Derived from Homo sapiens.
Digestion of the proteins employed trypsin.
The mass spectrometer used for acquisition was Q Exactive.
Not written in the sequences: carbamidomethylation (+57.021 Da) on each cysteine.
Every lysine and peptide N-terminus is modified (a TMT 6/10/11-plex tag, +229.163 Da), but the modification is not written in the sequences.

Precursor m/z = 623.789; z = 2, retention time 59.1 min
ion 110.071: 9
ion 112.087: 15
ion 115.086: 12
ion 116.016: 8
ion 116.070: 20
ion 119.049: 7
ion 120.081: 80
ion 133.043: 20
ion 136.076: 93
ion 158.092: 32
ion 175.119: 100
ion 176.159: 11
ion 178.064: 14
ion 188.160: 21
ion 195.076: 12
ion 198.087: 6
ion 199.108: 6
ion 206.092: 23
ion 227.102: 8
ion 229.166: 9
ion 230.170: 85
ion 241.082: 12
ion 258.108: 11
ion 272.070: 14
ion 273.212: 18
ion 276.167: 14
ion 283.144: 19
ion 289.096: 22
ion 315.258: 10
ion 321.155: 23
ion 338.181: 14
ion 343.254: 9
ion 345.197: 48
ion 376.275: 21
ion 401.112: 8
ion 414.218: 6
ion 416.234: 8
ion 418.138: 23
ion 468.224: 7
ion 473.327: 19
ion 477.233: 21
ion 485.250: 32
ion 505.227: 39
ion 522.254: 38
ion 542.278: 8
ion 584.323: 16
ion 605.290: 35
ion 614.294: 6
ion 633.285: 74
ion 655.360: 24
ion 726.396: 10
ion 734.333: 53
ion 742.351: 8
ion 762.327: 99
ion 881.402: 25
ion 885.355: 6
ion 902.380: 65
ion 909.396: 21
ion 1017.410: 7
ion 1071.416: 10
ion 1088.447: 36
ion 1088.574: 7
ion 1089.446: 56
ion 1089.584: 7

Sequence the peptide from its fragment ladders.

The precursor is at m/z 623.789, its charge is 2+, and its neutral mass is 1245.563 Da.

y series (read from the C-terminus; start 19.018, water plus a proton):
y1 175.119: +156.101 = R
y2 338.181: +163.062 = Y
y3 485.250: +147.069 = F
y4 614.294: +129.044 = E
y5 742.351: +128.057 = Q
y6 902.380: +160.029 = C(+57.02)
End of the y ladder to MH+: 344.19 = D with the terminal +229.16

Stepping through the b ions from the N-terminus, beginning from a proton (1.007):
b1 345.197: +344.190 = D with the terminal +229.16
b2 505.227: +160.030 = C(+57.02)
b3 633.285: +128.058 = Q
b4 762.327: +129.042 = E
b5 909.396: +147.069 = F
Delta mass, final b ion to full peptide (MH+ minus water): 319.16 = possibly R + Y

Match = DCQEFYR, mass (calc.) = 1245.565 Da.

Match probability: 0.99
Fragment annotation: 112.087 is imm R-NH3; 120.081 is imm F; 133.043 is imm C(cam); 136.076 is imm Y; 158.092 is y1-NH3+; 175.119 is y1+; 230.170 is tag ion; 258.108 is internal-QE; 289.096 is internal-CQ; 321.155 is y2-NH3+; 338.181 is y2+; 345.197 is b1+; 418.138 is internal-CQE; 468.224 is y3-NH3+; 477.233 is a2+; 485.250 is y3+; 505.227 is b2+; 605.290 is a3+; 614.294 is y4+; 633.285 is b3+; 734.333 is a4+; 742.351 is y5+; 762.327 is b4+; 881.402 is a5+; 885.355 is y6-NH3+; 902.380 is y6+; 909.396 is b5+